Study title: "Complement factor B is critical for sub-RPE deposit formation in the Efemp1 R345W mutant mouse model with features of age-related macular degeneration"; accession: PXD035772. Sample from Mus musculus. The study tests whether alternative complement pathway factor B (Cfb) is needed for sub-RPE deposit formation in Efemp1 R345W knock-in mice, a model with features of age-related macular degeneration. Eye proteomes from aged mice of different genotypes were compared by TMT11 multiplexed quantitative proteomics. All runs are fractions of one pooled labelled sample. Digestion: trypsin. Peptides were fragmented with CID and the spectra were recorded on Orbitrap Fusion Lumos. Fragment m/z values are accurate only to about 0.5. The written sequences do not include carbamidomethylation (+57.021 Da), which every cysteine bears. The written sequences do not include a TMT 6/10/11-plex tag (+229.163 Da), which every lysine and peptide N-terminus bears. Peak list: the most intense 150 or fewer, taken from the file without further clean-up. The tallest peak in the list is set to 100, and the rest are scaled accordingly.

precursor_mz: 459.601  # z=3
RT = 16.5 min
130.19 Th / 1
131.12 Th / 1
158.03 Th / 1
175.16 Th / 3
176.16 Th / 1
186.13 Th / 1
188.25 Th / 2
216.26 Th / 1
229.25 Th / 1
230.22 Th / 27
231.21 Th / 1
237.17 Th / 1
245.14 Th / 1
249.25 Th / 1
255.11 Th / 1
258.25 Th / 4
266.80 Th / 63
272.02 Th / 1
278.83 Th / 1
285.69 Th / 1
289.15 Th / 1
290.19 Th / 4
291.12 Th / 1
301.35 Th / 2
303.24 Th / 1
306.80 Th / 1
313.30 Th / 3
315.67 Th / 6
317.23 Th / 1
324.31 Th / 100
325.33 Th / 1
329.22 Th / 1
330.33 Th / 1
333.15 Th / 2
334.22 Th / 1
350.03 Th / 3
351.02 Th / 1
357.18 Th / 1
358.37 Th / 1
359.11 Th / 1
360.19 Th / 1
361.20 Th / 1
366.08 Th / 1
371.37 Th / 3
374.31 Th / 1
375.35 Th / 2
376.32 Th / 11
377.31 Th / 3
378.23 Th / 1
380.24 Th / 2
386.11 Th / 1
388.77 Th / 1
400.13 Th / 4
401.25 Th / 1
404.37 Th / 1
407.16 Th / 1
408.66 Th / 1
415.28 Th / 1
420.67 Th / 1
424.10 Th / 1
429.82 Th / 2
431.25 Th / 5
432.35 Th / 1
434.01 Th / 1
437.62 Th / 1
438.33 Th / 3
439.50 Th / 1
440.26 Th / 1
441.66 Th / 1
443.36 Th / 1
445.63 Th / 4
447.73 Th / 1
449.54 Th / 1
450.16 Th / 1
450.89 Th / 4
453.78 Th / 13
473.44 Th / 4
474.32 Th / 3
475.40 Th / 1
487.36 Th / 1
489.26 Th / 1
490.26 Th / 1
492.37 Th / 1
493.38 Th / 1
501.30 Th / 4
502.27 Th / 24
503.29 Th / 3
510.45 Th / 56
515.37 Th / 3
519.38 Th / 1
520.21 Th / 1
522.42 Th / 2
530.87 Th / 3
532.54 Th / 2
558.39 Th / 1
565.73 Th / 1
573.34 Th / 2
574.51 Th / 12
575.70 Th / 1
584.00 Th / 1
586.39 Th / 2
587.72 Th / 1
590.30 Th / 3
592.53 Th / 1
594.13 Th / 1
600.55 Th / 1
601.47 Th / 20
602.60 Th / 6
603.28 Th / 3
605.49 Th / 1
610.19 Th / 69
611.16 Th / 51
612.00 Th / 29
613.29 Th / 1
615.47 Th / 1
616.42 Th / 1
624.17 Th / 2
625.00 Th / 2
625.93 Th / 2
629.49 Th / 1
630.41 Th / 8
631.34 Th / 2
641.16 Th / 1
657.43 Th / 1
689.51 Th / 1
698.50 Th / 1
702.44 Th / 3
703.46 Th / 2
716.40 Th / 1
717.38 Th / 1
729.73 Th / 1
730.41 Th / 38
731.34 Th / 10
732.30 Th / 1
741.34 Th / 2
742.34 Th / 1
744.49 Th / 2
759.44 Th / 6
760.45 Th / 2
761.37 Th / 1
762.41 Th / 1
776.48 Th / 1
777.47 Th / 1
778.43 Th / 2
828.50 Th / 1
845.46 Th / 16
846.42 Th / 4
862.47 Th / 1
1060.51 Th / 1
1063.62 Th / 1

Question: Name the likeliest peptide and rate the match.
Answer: SNAVEDRK, confident, 99%

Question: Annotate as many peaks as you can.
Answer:
y2++ 266.80
y3++ 324.31
y1 376.32
y1 isotope 377.31
b2 431.25
b2 isotope 432.35
y5++ 438.33
precursor-H2O+++ 453.78
b7++ 501.30
b3 502.27
b3 isotope 503.29
y2-NH3 515.37
y7++ 530.87
b4 601.47
b4 isotope 602.60
y3-NH3 630.41
y3-NH3 isotope 631.34
b5 730.41
b5 isotope 731.34
y4-NH3 759.44
y4-NH3 isotope 760.45
b6 845.46
b6 isotope 846.42

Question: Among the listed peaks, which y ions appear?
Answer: y1, y2, y3, y5 and y7.

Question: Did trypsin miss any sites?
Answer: Cleavage did not occur after R7; the total is 1.